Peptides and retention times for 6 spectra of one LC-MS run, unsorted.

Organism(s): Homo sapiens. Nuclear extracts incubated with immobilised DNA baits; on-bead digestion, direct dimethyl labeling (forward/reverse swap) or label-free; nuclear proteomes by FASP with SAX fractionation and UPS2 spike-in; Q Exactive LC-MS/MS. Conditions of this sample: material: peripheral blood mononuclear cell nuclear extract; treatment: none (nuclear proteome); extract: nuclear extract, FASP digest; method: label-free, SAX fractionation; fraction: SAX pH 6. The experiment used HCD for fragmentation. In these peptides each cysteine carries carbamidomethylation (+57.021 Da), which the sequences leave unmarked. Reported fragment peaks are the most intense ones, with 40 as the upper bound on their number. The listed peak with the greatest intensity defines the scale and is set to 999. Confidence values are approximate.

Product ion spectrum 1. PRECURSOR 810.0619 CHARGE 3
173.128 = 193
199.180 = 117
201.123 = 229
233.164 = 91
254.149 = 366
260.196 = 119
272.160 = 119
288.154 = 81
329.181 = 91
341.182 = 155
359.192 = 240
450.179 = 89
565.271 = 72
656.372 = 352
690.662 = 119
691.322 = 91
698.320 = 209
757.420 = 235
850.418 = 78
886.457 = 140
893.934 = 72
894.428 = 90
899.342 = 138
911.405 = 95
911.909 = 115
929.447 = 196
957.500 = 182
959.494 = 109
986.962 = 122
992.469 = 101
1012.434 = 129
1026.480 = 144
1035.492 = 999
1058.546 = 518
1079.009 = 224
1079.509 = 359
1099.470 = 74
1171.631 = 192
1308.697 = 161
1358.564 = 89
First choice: ASLSPDASDFEHITAETPSRPLS
Assignment confidence: high
Identified fragments: 656.372 y6, 757.420 y7, 886.457 y8, 957.500 y9, 1058.546 y10, 1171.631 y11, 1308.697 y12, 850.418 y15(2+), 893.934 y16(2+), 929.447 y17(2+), 986.962 y18(2+), 1035.492 y19(2+), 1079.009 y20(2+), 272.160 b3, 359.192 b4, 201.123 y2-18, 1026.480 y19-18(2+), 254.149 b3-18, 341.182 b4-18, 288.154 int SLS, 894.428 y16(2+)+i, 1079.509 y20(2+)+i
Elution time: 167.1 minutes

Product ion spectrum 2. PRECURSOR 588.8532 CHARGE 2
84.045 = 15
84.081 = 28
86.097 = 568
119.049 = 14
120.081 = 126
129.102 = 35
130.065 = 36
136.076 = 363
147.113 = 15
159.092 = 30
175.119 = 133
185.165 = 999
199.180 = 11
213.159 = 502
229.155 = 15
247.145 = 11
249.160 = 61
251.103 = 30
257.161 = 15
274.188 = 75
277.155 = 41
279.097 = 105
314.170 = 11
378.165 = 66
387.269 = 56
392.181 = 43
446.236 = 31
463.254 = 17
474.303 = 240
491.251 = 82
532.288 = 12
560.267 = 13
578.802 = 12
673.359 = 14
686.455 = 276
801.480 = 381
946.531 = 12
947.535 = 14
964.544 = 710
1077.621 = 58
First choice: VLYDVLSIVR
Assignment confidence: high
Identified fragments: 175.119 y1, 274.188 y2, 387.269 y3, 474.303 y4, 686.455 y6, 801.480 y7, 964.544 y8, 1077.621 y9, 213.159 b2, 491.251 b4, 257.161 y2-17, 946.531 y8-18, 185.165 a2, 463.254 a4, 249.160 int LY-28, 251.103 int YD-28, 277.155 int LY, 279.097 int YD, 378.165 int YDV, 392.181 int LYD, 86.097 L/I immonium, 136.076 Y immonium
Elution time: 215.6 minutes

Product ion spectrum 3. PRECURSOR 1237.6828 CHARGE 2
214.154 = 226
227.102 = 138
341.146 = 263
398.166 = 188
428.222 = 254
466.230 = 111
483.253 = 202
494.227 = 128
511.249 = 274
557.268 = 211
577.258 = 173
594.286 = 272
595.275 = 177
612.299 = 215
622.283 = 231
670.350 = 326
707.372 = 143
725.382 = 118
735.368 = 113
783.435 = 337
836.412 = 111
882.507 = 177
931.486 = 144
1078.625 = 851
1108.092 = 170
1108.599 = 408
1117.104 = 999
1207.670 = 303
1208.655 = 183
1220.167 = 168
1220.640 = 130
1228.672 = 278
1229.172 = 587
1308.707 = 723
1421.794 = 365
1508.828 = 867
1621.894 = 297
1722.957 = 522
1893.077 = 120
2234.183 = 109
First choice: QIPENGLTLSLTEPVVILEGHSK
Assignment confidence: high
Identified fragments: 428.222 y4, 557.268 y5, 670.350 y6, 783.435 y7, 882.507 y8, 1078.625 y10, 1207.670 y11, 1308.707 y12, 1421.794 y13, 1508.828 y14, 1621.894 y15, 1722.957 y16, 1893.077 y18, 1117.104 y21(2+), 1108.092 y21-18(2+), 1108.599 y21-17(2+), 622.283 b6-17, 735.368 b7-17, 836.412 b8-17, 214.154 a2, 1228.672 prec-18(2+), 1229.172 prec-17(2+), 227.102 int PE, 341.146 int PEN, 398.166 int PENG, 511.249 int PENGL, 612.299 int PENGLT
Elution time: 228.4 minutes

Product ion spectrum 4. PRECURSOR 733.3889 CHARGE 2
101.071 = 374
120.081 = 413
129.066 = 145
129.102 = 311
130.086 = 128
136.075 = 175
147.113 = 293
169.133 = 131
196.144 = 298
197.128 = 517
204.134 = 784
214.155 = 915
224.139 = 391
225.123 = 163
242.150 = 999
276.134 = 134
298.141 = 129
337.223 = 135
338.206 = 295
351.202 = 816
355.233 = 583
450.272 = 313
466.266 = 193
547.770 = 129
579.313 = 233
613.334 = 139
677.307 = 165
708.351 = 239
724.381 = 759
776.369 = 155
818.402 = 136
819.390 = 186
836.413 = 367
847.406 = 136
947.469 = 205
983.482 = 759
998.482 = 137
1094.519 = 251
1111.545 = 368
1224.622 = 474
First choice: QLLQFQEEVFGK
Assignment confidence: high
Identified fragments: 147.113 y1, 204.134 y2, 351.202 y3, 450.272 y4, 579.313 y5, 708.351 y6, 836.413 y7, 983.482 y8, 1111.545 y9, 1224.622 y10, 242.150 b2, 355.233 b3, 129.102 y1-18, 130.086 y1-17, 818.402 y7-18, 819.390 y7-17, 1094.519 y9-17, 224.139 b2-18, 225.123 b2-17, 337.223 b3-18, 338.206 b3-17, 466.266 b4-17, 613.334 b5-17, 101.071 a1, 214.155 a2, 724.381 prec-18(2+), 276.134 int QF, 120.081 F immonium
Elution time: 187.6 minutes

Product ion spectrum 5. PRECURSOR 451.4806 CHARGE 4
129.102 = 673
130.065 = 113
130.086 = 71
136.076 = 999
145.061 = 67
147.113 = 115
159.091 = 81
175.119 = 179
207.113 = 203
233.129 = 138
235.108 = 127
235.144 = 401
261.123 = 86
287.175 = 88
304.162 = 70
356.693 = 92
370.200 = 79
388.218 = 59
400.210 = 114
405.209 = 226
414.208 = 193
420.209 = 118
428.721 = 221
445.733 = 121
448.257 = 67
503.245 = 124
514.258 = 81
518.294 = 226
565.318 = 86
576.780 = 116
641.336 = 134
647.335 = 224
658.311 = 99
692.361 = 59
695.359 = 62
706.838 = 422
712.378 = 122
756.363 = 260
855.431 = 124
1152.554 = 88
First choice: YVKPYFDDKELTER
Assignment confidence: high
Identified fragments: 175.119 y1, 304.162 y2, 405.209 y3, 518.294 y4, 647.335 y5, 388.218 y6(2+), 445.733 y7(2+), 503.245 y8(2+), 1152.554 y9, 576.780 y9(2+), 658.311 y10(2+), 706.838 y11(2+), 514.258 y12(3+), 235.144 a2, 233.129 int PY-28, 261.123 int PY, 136.076 Y immonium
Elution time: 87.1 minutes

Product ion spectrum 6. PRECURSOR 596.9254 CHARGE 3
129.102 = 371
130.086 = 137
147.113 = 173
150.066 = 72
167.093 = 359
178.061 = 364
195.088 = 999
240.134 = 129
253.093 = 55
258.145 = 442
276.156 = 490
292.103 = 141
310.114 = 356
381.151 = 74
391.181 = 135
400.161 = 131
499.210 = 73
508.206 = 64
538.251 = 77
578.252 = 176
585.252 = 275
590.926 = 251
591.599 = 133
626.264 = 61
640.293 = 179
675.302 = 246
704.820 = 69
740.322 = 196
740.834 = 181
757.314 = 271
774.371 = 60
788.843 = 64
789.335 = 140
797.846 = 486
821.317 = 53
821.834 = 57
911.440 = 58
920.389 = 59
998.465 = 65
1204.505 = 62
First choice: GHDAEGSHSHVHFDEK
Assignment confidence: high
Identified fragments: 147.113 y1, 276.156 y2, 391.181 y3, 538.251 y4, 675.302 y5, 774.371 y6, 911.440 y7, 998.465 y8, 640.293 y11(2+), 704.820 y12(2+), 797.846 y14(2+), 195.088 b2, 310.114 b3, 381.151 b4, 508.206 b10(2+), 626.264 b12(2+), 757.314 b14(2+), 821.834 b15(2+), 129.102 y1-18, 130.086 y1-17, 258.145 y2-18, 788.843 y14-18(2+), 789.335 y14-17(2+), 292.103 b3-18, 167.093 a2, 590.926 prec-18(3+), 253.093 int HD, 400.161 int HFD
Elution time: 10.8 minutes